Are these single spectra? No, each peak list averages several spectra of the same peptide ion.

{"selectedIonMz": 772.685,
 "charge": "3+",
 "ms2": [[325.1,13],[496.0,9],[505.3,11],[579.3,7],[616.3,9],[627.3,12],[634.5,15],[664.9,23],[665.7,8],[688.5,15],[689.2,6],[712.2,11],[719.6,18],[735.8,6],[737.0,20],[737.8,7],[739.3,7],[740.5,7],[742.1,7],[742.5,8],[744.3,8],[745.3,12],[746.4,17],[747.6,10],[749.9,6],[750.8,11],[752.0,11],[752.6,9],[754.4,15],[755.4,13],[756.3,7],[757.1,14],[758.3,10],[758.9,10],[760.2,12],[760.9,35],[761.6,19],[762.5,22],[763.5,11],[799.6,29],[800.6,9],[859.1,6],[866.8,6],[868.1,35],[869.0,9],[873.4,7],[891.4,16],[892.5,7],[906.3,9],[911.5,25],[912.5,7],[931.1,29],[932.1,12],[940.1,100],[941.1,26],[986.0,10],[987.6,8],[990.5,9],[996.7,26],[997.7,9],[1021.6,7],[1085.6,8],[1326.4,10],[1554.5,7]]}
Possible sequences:
1. E(pyro)AAALGSHGSC(cam)SSEVEKETQEK (secure)
Mods: cyclisation to pyroglutamate on E1 and carbamidomethylation on C11; Elemental formula: C93H150N28O39S; Bond coverage: 14 of 21
Peak labels:
325.1 b4
496.0 y8++
505.3 y4
579.3 y15+++
616.3 y5-H2O
627.3 y17+++
634.5 y5
664.9 y18+++
688.5 y19+++
712.2 y20+++
719.6 b8
735.8 y21+++
762.5 y6
763.5 y6 M+1
799.6 y14++
859.1 y15-H2O++
868.1 y15++
873.4 y7-H2O
891.4 y7
892.5 y7 M+1
906.3 b18++
911.5 y16++
931.1 y17-H2O++
940.1 y17++
987.6 y18-H2O++
990.5 y8
996.7 y18++
1085.6 b21++
1554.5 b16

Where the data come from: Species sampled: Rattus norvegicus. The spectra were recorded with CID fragmentation. Fragment m/z values are accurate only to about 0.5.